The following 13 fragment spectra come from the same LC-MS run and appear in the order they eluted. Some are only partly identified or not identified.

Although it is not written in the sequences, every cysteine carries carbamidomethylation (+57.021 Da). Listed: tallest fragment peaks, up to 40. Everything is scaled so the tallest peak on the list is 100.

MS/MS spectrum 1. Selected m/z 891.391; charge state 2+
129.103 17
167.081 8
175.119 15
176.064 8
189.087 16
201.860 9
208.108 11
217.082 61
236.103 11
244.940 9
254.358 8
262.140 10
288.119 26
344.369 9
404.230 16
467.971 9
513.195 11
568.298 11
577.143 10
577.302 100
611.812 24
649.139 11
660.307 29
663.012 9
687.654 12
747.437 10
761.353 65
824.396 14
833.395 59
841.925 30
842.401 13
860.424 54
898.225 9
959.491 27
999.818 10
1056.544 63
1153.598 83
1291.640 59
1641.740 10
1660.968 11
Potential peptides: {"SEASSS[+79.9663]PPVVTSSSHSR": "very likely, 95%"}
From protein: Transcription factor SOX-2 (Sox2, P48432)
Protein positions: 248-264
Observed mass: 1780.767 Da
Marked peaks:
129.103 17 ?
167.081 8 ?
175.119 15 y1
176.064 8 ?
189.087 16 a2
201.860 9 ?
208.108 11 ?
217.082 61 b2
236.103 11 ?
244.940 9 ?
254.358 8 ?
262.140 10 ?
288.119 26 b3
344.369 9 ?
404.230 16 ?
467.971 9 ?
513.195 11 ?
568.298 11 y11-H2O^2+
577.143 10 ?
577.302 100 y11^2+
611.812 24 y12-H3PO4^2+
649.139 11 ?
660.307 29 y6
663.012 9 ?
687.654 12 ?
747.437 10 ?
761.353 65 y7
824.396 14 ?
833.395 59 ?
841.925 30 ?
842.401 13 prec-H3PO4^2+
860.424 54 y8
898.225 9 ?
959.491 27 y9
999.818 10 ?
1056.544 63 y10
1153.598 83 y11
1291.640 59 ?
1641.740 10 ?
1660.968 11 ?

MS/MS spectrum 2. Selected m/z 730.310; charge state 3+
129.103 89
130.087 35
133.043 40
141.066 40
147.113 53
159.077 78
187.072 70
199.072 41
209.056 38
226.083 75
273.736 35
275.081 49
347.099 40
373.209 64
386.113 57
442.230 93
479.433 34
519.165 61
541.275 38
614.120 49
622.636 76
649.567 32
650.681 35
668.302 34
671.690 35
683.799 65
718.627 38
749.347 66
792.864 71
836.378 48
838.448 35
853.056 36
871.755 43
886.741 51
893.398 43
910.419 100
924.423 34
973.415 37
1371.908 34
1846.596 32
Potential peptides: {"ENCNSSIEENSGTVKS[+79.9663]PEK": "near certain, 99%"}
From protein: Nestin (Nes, Q6P5H2)
Protein positions: 560-578
Observed mass: 2187.908 Da
Marked peaks:
129.103 89 y1-H2O
130.087 35 y1-NH3
133.043 40 C(cam) immonium
141.066 40 ?
147.113 53 y1
159.077 78 ?
187.072 70 ?
199.072 41 ?
209.056 38 ?
226.083 75 b2-H2O
273.736 35 ?
275.081 49 ?
347.099 40 ?
373.209 64 y3
386.113 57 b3-H2O
442.230 93 y4-H3PO4
479.433 34 ?
519.165 61 ?
541.275 38 ?
614.120 49 ?
622.636 76 ?
649.567 32 ?
650.681 35 ?
668.302 34 y5
671.690 35 ?
683.799 65 y12-H2O^2+
718.627 38 ?
749.347 66 y13^2+
792.864 71 y14^2+
836.378 48 y15^2+
838.448 35 ?
853.056 36 ?
871.755 43 ?
886.741 51 ?
893.398 43 y16^2+
910.419 100 ?
924.423 34 y17-H3PO4^2+
973.415 37 y17^2+
1371.908 34 ?
1846.596 32 ?

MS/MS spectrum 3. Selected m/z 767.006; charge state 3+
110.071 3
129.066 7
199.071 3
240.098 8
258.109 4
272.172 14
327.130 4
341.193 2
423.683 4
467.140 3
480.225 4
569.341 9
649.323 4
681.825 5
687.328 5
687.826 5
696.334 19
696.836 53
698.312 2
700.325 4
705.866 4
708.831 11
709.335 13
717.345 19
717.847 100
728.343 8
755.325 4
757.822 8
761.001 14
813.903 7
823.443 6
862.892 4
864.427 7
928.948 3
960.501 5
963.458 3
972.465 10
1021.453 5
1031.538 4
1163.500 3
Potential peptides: {"EQSETSELHEAHGS[+79.9663]QPSLPR": "very likely, 95%"}
From protein: Mediator of DNA damage checkpoint protein 1 (Mdc1, Q5PSV9)
Protein positions: 719-738
Observed mass: 2297.996 Da
Marked peaks:
110.071 3 H immonium
129.066 7 ?
199.071 3 ?
240.098 8 b2-H2O
258.109 4 b2
272.172 14 y2
327.130 4 b3-H2O
341.193 2 ?
423.683 4 ?
467.140 3 ?
480.225 4 ?
569.341 9 y5
649.323 4 y12-H3PO4^2+
681.825 5 ?
687.328 5 ?
687.826 5 ?
696.334 19 ?
696.836 53 ?
698.312 2 y12^2+
700.325 4 ?
705.866 4 y13-H3PO4^2+
708.831 11 ?
709.335 13 ?
717.345 19 ?
717.847 100 ?
728.343 8 ?
755.325 4 ?
757.822 8 ?
761.001 14 prec-H2O^3+
813.903 7 y15-H3PO4^2+
823.443 6 y8-H3PO4
862.892 4 y15^2+
864.427 7 y16-H3PO4^2+
928.948 3 y17-H3PO4^2+
960.501 5 y9-H3PO4
963.458 3 ?
972.465 10 y18-H3PO4^2+
1021.453 5 y18^2+
1031.538 4 y10-H3PO4
1163.500 3 ?

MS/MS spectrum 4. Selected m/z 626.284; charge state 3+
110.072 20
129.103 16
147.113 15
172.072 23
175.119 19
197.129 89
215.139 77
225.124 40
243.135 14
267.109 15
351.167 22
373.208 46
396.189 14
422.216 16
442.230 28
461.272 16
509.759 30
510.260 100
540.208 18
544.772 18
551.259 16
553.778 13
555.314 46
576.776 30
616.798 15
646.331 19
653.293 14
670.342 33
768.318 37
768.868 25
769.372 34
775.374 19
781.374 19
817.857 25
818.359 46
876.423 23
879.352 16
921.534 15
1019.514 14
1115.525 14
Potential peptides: {"ELGNIHETSQDLS[+79.9663]PEK": "very likely, 90%"}
From protein: Disks large-associated protein 5 (Dlgap5, Q8K4R9)
Protein positions: 58-73
Observed mass: 1875.830 Da
Marked peaks:
110.072 20 H immonium
129.103 16 y1-H2O
147.113 15 y1
172.072 23 int GN
175.119 19 ?
197.129 89 ?
215.139 77 a2
225.124 40 b2-H2O
243.135 14 b2
267.109 15 int HE
351.167 22 ?
373.208 46 y3
396.189 14 b4-H2O
422.216 16 int GNIH
442.230 28 y4-H3PO4
461.272 16 ?
509.759 30 ?
510.260 100 b5-NH3
540.208 18 y4
544.772 18 ?
551.259 16 ?
553.778 13 ?
555.314 46 y5-H3PO4
576.776 30 ?
616.798 15 ?
646.331 19 b6-H2O
653.293 14 y5
670.342 33 y6-H3PO4
768.318 37 y6
768.868 25 y14-H3PO4^2+
769.372 34 y14-H3PO4^2+ isotope
775.374 19 b7-H2O
781.374 19 ?
817.857 25 y14^2+
818.359 46 y14^2+ isotope
876.423 23 b8-H2O
879.352 16 y7-NH3
921.534 15 ?
1019.514 14 ?
1115.525 14 y10-H3PO4

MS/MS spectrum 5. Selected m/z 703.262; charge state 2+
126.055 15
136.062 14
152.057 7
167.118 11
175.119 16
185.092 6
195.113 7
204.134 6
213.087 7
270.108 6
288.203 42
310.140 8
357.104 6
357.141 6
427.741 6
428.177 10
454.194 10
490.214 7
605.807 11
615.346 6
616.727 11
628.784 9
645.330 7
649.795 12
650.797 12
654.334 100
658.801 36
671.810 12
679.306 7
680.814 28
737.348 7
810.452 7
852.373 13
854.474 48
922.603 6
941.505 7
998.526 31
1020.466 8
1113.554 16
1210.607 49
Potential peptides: {"DS[+79.9663]DGVDGFEAEGK": "very likely, 90%"}
From protein: Zinc finger RNA-binding protein (Zfr, O88532)
Protein positions: 1053-1065
Observed mass: 1404.509 Da
Marked peaks:
126.055 15 ?
136.062 14 ?
152.057 7 ?
167.118 11 ?
175.119 16 ?
185.092 6 ?
195.113 7 ?
204.134 6 y2
213.087 7 ?
270.108 6 ?
288.203 42 ?
310.140 8 ?
357.104 6 b4-H3PO4
357.141 6 ?
427.741 6 ?
428.177 10 ?
454.194 10 ?
490.214 7 ?
605.807 11 ?
615.346 6 ?
616.727 11 ?
628.784 9 ?
645.330 7 ?
649.795 12 ?
650.797 12 ?
654.334 100 ?
658.801 36 ?
671.810 12 ?
679.306 7 ?
680.814 28 ?
737.348 7 y7
810.452 7 ?
852.373 13 y8
854.474 48 ?
922.603 6 ?
941.505 7 ?
998.526 31 ?
1020.466 8 ?
1113.554 16 ?
1210.607 49 ?

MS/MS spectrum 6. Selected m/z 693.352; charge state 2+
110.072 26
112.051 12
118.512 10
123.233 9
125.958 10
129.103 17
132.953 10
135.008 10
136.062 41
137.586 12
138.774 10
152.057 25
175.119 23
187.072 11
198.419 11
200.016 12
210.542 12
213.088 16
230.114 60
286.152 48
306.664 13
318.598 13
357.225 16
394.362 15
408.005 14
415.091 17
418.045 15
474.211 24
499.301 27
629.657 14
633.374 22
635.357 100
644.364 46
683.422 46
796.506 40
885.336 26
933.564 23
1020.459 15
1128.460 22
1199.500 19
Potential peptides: {"S[+79.9663]SPTHLALPNIR": "toss-up, 60%", "SS[+79.9663]PTHLALPNIR": "long shot, 20%", "SSPT[+79.9663]HLALPNIR": "long shot, 10%"}
These differ only in where the modification sits.
From protein: Probable E3 ubiquitin-protein ligase HECTD2 (Hectd2, Q8CDU6)
Protein positions: 75-86
Observed mass: 1384.689 Da
Marked peaks (top candidate):
110.072 26 H immonium
112.051 12 ?
118.512 10 ?
123.233 9 ?
125.958 10 ?
129.103 17 ?
132.953 10 ?
135.008 10 ?
136.062 41 ?
137.586 12 ?
138.774 10 ?
152.057 25 ?
175.119 23 y1
187.072 11 ?
198.419 11 ?
200.016 12 ?
210.542 12 ?
213.088 16 ?
230.114 60 ?
286.152 48 ?
306.664 13 ?
318.598 13 ?
357.225 16 ?
394.362 15 ?
408.005 14 ?
415.091 17 ?
418.045 15 ?
474.211 24 ?
499.301 27 y4
629.657 14 ?
633.374 22 int PTHLAL
635.357 100 ?
644.364 46 prec-H3PO4^2+
683.422 46 y6
796.506 40 y7
885.336 26 ?
933.564 23 y8
1020.459 15 ?
1128.460 22 ?
1199.500 19 ?

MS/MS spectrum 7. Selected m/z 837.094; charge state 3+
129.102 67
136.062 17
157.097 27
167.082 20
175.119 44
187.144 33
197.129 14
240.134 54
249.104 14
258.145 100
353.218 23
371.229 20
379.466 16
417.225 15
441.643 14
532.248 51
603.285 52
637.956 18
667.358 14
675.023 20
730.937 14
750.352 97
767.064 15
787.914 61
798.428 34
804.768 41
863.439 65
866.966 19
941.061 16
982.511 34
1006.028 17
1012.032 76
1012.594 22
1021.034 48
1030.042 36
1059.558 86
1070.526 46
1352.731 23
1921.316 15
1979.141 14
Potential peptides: {"GVTIPYRPKPSSS[+79.9663]PVIFAGGQDR": "toss-up, 60%", "GVTIPYRPKPS[+79.9663]SSPVIFAGGQDR": "long shot, 15%", "GVTIPYRPKPSS[+79.9663]SPVIFAGGQDR": "long shot, 15%"}
These differ only in where the modification sits.
From protein: Poly(rC)-binding protein 2 (Pcbp2, Q61990)
Protein positions: 173-195
Observed mass: 2508.260 Da
Marked peaks (top candidate):
129.102 67 a2
136.062 17 ?
157.097 27 b2
167.082 20 ?
175.119 44 y1
187.144 33 ?
197.129 14 int PV
240.134 54 b3-H2O
249.104 14 ?
258.145 100 b3
353.218 23 b4-H2O
371.229 20 b4
379.466 16 ?
417.225 15 int PYR
441.643 14 ?
532.248 51 y5
603.285 52 y6
637.956 18 ?
667.358 14 ?
675.023 20 ?
730.937 14 ?
750.352 97 y7
767.064 15 ?
787.914 61 ?
798.428 34 ?
804.768 41 ?
863.439 65 y8
866.966 19 ?
941.061 16 ?
982.511 34 ?
1006.028 17 ?
1012.032 76 ?
1012.594 22 b9
1021.034 48 y19-H3PO4^2+
1030.042 36 ?
1059.558 86 y10
1070.526 46 ?
1352.731 23 b13-H3PO4
1921.316 15 ?
1979.141 14 ?

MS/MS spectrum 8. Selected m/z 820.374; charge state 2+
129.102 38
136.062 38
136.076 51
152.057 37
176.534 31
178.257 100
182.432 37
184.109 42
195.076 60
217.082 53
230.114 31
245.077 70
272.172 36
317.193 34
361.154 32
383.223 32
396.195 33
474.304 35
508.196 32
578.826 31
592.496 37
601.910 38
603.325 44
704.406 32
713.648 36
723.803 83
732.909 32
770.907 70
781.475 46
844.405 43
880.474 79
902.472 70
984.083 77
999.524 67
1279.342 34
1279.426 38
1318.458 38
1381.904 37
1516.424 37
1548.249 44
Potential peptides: {"LSGDTS[+79.9663]PPTTPSFPR": "likely, 70%", "LSGDT[+79.9663]SPPTTPSFPR": "long shot, 15%", "LS[+79.9663]GDTSPPTTPSFPR": "long shot, 5%"}
These differ only in where the modification sits.
From protein: Lethal(3)malignant brain tumor-like protein 3 (L3mbtl3, Q8BLB7)
Protein positions: 600-614
Observed mass: 1638.733 Da
Marked peaks (top candidate):
129.102 38 ?
136.062 38 ?
136.076 51 ?
152.057 37 ?
176.534 31 ?
178.257 100 ?
182.432 37 ?
184.109 42 ?
195.076 60 ?
217.082 53 ?
230.114 31 ?
245.077 70 ?
272.172 36 y2
317.193 34 ?
361.154 32 ?
383.223 32 ?
396.195 33 ?
474.304 35 ?
508.196 32 ?
578.826 31 ?
592.496 37 ?
601.910 38 ?
603.325 44 y5
704.406 32 ?
713.648 36 ?
723.803 83 ?
732.909 32 ?
770.907 70 ?
781.475 46 ?
844.405 43 ?
880.474 79 ?
902.472 70 y8
984.083 77 ?
999.524 67 y9
1279.342 34 ?
1279.426 38 ?
1318.458 38 ?
1381.904 37 ?
1516.424 37 ?
1548.249 44 ?

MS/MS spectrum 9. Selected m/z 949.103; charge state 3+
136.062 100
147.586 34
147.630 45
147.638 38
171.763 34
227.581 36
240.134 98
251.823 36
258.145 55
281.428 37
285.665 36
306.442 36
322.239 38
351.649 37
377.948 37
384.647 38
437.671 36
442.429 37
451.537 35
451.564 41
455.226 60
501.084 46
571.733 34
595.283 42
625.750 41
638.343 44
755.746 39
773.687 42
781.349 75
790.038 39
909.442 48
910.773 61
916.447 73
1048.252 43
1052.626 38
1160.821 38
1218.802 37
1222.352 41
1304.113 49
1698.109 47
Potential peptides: {"GSIILDS[+79.9663]GHLSTASSSDDLKGEEGSFR": "long shot, 15%", "GSIILDSGHLSTASSS[+79.9663]DDLKGEEGSFR": "long shot, 10%", "GSIILDSGHLSTAS[+79.9663]SSDDLKGEEGSFR": "long shot, 10%", "GSIILDSGHLS[+79.9663]TASSSDDLKGEEGSFR": "long shot, 10%"}
These differ only in where the modification sits.
Observed mass: 2844.287 Da
Marked peaks (top candidate):
136.062 100 ?
147.586 34 ?
147.630 45 ?
147.638 38 ?
171.763 34 ?
227.581 36 ?
240.134 98 b3-H2O
251.823 36 ?
258.145 55 b3
281.428 37 ?
285.665 36 ?
306.442 36 ?
322.239 38 ?
351.649 37 ?
377.948 37 ?
384.647 38 ?
437.671 36 ?
442.429 37 ?
451.537 35 ?
451.564 41 ?
455.226 60 y8^2+
501.084 46 ?
571.733 34 ?
595.283 42 y5
625.750 41 ?
638.343 44 ?
755.746 39 ?
773.687 42 ?
781.349 75 y7
790.038 39 ?
909.442 48 y8
910.773 61 ?
916.447 73 prec-H3PO4^3+
1048.252 43 ?
1052.626 38 ?
1160.821 38 ?
1218.802 37 ?
1222.352 41 ?
1304.113 49 ?
1698.109 47 ?

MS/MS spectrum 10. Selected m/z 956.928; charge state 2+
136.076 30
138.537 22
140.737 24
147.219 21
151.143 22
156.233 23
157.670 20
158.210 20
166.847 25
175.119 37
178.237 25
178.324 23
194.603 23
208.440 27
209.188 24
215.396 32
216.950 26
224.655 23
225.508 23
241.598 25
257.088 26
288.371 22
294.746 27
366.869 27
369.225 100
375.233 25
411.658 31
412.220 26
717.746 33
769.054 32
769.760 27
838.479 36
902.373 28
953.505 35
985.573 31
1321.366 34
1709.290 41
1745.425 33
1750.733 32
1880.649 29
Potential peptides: {"LSSAS[+79.9663]S[+79.9663]PGLDAGLVEPPR": "long shot, 30%", "LSS[+79.9663]ASS[+79.9663]PGLDAGLVEPPR": "long shot, 10%", "LS[+79.9663]SASS[+79.9663]PGLDAGLVEPPR": "long shot, 10%"}
These differ only in where the modification sits.
Observed mass: 1911.841 Da
Marked peaks (top candidate):
136.076 30 ?
138.537 22 ?
140.737 24 ?
147.219 21 ?
151.143 22 ?
156.233 23 ?
157.670 20 ?
158.210 20 ?
166.847 25 ?
175.119 37 y1
178.237 25 ?
178.324 23 ?
194.603 23 ?
208.440 27 ?
209.188 24 ?
215.396 32 ?
216.950 26 ?
224.655 23 ?
225.508 23 ?
241.598 25 ?
257.088 26 ?
288.371 22 ?
294.746 27 ?
366.869 27 ?
369.225 100 y3
375.233 25 ?
411.658 31 ?
412.220 26 ?
717.746 33 ?
769.054 32 ?
769.760 27 ?
838.479 36 y8
902.373 28 ?
953.505 35 y9
985.573 31 ?
1321.366 34 ?
1709.290 41 ?
1745.425 33 ?
1750.733 32 ?
1880.649 29 ?

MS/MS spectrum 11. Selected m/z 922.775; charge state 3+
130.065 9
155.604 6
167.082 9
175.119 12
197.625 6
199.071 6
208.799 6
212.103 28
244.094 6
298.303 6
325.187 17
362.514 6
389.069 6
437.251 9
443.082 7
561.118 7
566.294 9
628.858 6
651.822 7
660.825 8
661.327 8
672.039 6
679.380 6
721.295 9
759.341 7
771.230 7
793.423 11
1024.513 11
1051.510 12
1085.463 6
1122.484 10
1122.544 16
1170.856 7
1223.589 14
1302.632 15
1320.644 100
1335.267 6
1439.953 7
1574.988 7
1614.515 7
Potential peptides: {"YPS[+79.9663]PPVGSVSAPNLPTAEENLEYVR": "likely, 80%"}
Observed mass: 2765.303 Da
Marked peaks:
130.065 9 ?
155.604 6 ?
167.082 9 ?
175.119 12 y1
197.625 6 ?
199.071 6 ?
208.799 6 ?
212.103 28 int PN
244.094 6 int EN
298.303 6 ?
325.187 17 int PNL
362.514 6 ?
389.069 6 ?
437.251 9 y3
443.082 7 ?
561.118 7 ?
566.294 9 y4
628.858 6 ?
651.822 7 y11-H2O^2+
660.825 8 y11^2+
661.327 8 y11^2+ isotope
672.039 6 ?
679.380 6 y5
721.295 9 b6
759.341 7 ?
771.230 7 ?
793.423 11 y6
1024.513 11 b11-H3PO4
1051.510 12 y8
1085.463 6 ?
1122.484 10 b11
1122.544 16 y9
1170.856 7 ?
1223.589 14 y10
1302.632 15 y11-H2O
1320.644 100 y11
1335.267 6 ?
1439.953 7 ?
1574.988 7 ?
1614.515 7 ?

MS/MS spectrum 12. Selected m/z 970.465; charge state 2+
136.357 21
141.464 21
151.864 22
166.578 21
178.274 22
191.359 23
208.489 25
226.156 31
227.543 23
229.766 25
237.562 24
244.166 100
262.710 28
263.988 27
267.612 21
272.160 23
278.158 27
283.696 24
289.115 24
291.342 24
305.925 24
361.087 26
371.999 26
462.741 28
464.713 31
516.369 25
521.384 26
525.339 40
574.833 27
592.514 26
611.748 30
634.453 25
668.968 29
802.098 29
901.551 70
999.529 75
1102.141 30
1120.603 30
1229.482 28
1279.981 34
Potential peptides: {"ALSSGGS[+79.9663]ITSPPLS[+79.9663]PALPK": "long shot, 25%", "ALSS[+79.9663]GGSITSPPLS[+79.9663]PALPK": "long shot, 15%", "ALSSGGSITS[+79.9663]PPLS[+79.9663]PALPK": "long shot, 15%"}
These differ only in where the modification sits.
Observed mass: 1938.915 Da
Marked peaks (top candidate):
136.357 21 ?
141.464 21 ?
151.864 22 ?
166.578 21 ?
178.274 22 ?
191.359 23 ?
208.489 25 ?
226.156 31 y2-H2O
227.543 23 ?
229.766 25 ?
237.562 24 ?
244.166 100 y2
262.710 28 ?
263.988 27 ?
267.612 21 ?
272.160 23 b3
278.158 27 ?
283.696 24 ?
289.115 24 int SSGG
291.342 24 ?
305.925 24 ?
361.087 26 ?
371.999 26 ?
462.741 28 ?
464.713 31 ?
516.369 25 ?
521.384 26 ?
525.339 40 y5
574.833 27 ?
592.514 26 ?
611.748 30 ?
634.453 25 ?
668.968 29 ?
802.098 29 ?
901.551 70 y9-H3PO4
999.529 75 y9
1102.141 30 ?
1120.603 30 ?
1229.482 28 ?
1279.981 34 ?

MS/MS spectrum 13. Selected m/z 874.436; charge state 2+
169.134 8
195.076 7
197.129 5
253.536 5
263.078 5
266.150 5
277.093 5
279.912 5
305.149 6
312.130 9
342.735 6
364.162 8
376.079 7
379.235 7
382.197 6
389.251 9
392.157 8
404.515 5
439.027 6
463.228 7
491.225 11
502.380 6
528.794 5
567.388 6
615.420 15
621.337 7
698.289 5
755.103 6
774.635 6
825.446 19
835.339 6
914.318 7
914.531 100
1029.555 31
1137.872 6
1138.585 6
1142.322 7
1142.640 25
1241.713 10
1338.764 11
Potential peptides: {"GNAS[+79.9663]PVLDPSDLILTR": "very likely, 90%"}
From protein: GPN-loop GTPase 1 (Gpn1, Q8VCE2)
Protein positions: 311-326
Observed mass: 1746.857 Da
Marked peaks:
169.134 8 int PV-CO
195.076 7 ?
197.129 5 int PV
253.536 5 ?
263.078 5 ?
266.150 5 ?
277.093 5 ?
279.912 5 ?
305.149 6 ?
312.130 9 b4-H3PO4
342.735 6 ?
364.162 8 ?
376.079 7 ?
379.235 7 ?
382.197 6 ?
389.251 9 y3
392.157 8 ?
404.515 5 ?
439.027 6 ?
463.228 7 ?
491.225 11 ?
502.380 6 ?
528.794 5 ?
567.388 6 ?
615.420 15 y5
621.337 7 b7-H3PO4
698.289 5 ?
755.103 6 ?
774.635 6 ?
825.446 19 prec-H3PO4^2+
835.339 6 ?
914.318 7 ?
914.531 100 y8
1029.555 31 y9
1137.872 6 ?
1138.585 6 ?
1142.322 7 ?
1142.640 25 y10
1241.713 10 y11
1338.764 11 y12

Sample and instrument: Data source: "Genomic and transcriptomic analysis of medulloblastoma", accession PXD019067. The biological material was derived from Mus musculus. Digest: trypsin. The instrument used was LTQ Orbitrap Elite.